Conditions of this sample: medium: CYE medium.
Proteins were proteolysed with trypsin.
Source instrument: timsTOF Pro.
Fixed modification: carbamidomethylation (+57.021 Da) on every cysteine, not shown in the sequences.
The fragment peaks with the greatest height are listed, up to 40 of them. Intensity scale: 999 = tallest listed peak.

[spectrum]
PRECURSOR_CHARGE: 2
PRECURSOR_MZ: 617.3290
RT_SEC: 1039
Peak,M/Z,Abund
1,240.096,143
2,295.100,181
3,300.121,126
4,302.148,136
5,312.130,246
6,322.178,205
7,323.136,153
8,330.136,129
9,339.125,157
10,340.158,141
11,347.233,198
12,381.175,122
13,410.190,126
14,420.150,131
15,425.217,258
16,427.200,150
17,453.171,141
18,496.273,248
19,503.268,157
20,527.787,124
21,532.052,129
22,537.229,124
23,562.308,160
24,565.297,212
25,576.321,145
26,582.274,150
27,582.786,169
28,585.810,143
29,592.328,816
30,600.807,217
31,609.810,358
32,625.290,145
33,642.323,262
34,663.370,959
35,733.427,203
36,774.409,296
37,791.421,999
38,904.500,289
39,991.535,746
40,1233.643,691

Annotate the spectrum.
302.148 (a3); 312.130 (b3-18); 330.136 (b3); 347.233 (y3); 425.217 (b4-18); 496.273 (y10^2); 592.328 (y6); 625.290 (b6-17); 642.323 (b6); 663.370 (y7); 774.409 (y8-17); 791.421 (y8); 904.500 (y9); 991.535 (y10); 1233.643 (prec)

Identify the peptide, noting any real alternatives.
NQSIQAGTSISK (prob. 99%)

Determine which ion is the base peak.
It is y8 at m/z 791.421: the last 8 residues (QAGTSISK), charge 1+.

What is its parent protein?
Cell division protein FtsI (Penicillin-binding protein 3) (SAMN05444388_10195, A0A1M5FTV0), residues 649 to 660.

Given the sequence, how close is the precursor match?
m/z (calc) = 617.3253; error = +6.0 ppm.

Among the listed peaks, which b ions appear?
b3 and b6.